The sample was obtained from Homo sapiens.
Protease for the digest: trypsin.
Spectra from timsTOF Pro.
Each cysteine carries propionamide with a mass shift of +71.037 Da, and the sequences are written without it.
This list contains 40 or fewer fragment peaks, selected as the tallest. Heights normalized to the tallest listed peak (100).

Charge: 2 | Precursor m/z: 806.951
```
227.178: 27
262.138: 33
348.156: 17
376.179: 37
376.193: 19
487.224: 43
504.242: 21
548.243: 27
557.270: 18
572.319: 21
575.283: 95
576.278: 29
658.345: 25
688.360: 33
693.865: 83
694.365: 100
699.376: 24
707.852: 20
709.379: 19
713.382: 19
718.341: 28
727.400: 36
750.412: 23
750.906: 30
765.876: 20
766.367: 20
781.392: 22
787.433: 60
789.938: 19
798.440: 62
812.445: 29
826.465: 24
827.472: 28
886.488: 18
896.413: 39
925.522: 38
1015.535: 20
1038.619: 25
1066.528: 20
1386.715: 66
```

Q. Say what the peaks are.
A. 262.138 y2, 376.179 y3, 504.242 y4, 575.283 y5, 688.360 y6, 787.433 y7, 886.488 y8, 1015.535 y9, 572.319 y10²⁺, 658.345 y12²⁺, 1386.715 y13, 693.865 y13²⁺, 750.412 y14²⁺, 227.178 b2, 727.400 b7, 826.465 b8, 925.522 b9, 1038.619 b10, 487.224 y4-NH3, 557.270 y5-H2O, 709.379 b7-H2O, 798.440 parent-NH3²⁺, 694.365 y13²⁺ 13C

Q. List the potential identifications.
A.
  IIAGDKEVVIAQNDK, 0.99